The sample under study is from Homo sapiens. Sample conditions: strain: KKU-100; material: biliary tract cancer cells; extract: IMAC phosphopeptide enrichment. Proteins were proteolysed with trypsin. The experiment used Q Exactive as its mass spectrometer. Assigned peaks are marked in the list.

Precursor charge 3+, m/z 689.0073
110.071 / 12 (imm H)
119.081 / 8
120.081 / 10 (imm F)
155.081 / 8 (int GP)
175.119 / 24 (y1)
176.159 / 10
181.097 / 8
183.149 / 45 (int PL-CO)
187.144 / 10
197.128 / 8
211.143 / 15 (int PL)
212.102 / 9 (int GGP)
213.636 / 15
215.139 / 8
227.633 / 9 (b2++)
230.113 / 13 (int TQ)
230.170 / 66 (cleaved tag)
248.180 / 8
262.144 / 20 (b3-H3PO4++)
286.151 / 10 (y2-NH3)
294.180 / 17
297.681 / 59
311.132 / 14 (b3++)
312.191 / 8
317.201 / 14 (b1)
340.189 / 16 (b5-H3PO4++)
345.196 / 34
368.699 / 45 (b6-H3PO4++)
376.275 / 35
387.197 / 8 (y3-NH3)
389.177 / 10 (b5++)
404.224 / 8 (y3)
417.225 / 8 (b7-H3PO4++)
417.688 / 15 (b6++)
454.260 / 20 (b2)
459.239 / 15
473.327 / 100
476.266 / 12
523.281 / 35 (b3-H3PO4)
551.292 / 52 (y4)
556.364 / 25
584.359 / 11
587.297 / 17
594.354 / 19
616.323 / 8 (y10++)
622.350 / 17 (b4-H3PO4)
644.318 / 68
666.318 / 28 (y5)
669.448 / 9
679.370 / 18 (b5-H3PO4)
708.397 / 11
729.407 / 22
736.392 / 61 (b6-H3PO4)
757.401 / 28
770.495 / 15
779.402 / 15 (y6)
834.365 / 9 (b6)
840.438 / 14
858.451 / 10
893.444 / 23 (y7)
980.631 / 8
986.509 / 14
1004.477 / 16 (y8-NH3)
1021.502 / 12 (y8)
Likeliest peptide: (+229.16)-SHS(+79.97)VGGPLQNIDFTQR - 99%
PTMs: a TMT 6/10/11-plex tag on the N-terminus and phosphorylation on S3
Chemical formula: C83[13C]4H139N25[15N]O30P
Bond coverage: 12 of 15
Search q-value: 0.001
Protein: DENN domain-containing protein 4C (DENND4C, Q5VZ89)
Protein positions: 1638-1653
Protein's organism: Homo sapiens
Observed mass: 2064.000 Da
Residues the ladder does not order: V4-G5, P7-L8, T14-Q15